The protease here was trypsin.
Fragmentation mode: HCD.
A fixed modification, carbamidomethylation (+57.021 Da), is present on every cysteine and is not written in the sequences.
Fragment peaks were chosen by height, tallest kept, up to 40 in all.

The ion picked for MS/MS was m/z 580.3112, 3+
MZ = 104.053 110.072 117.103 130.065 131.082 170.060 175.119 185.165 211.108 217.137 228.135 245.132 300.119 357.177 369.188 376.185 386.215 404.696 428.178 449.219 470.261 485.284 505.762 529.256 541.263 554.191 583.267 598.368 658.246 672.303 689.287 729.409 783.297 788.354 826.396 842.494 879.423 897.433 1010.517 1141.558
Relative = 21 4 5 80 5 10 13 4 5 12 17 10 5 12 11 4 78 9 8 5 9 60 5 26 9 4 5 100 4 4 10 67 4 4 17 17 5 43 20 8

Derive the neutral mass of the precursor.
A neutral mass of 1737.912 Da follows from (m/z − 1.00728) × 3.

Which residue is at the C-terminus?
That is arginine (R).

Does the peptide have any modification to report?
Modifications to report: none.

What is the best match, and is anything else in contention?
VQELPDSGALMLVPNR
P(correct): 99%

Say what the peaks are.
175.119 [y1], 386.215 [y3], 485.284 [y4], 598.368 [y5], 729.409 [y6], 842.494 [y7], 228.135 [b2], 357.177 [b3], 470.261 [b4], 826.396 [b8], 897.433 [b9], 1010.517 [b10], 1141.558 [b11], 369.188 [y3-NH3], 211.108 [b2-NH3], 879.423 [b9-H2O], 217.137 [int LM-CO], 245.132 [int LM], 300.119 [int PDS], 428.178 [int PDSGA], 541.263 [int PDSGAL], 104.053 [Imm-M]

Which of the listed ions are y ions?
y1, y3, y4, y5, y6 and y7.

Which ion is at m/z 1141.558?
The annotation at m/z 1141.558 is b11, which stands for the first 11 residues (VQELPDSGALM), charge 1+.

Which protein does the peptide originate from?
AP-4 complex subunit beta-1 (AP4B1, Q9Y6B7), residues 609 to 624.

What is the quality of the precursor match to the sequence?
Error +2.0 ppm vs. calculated m/z 580.3101.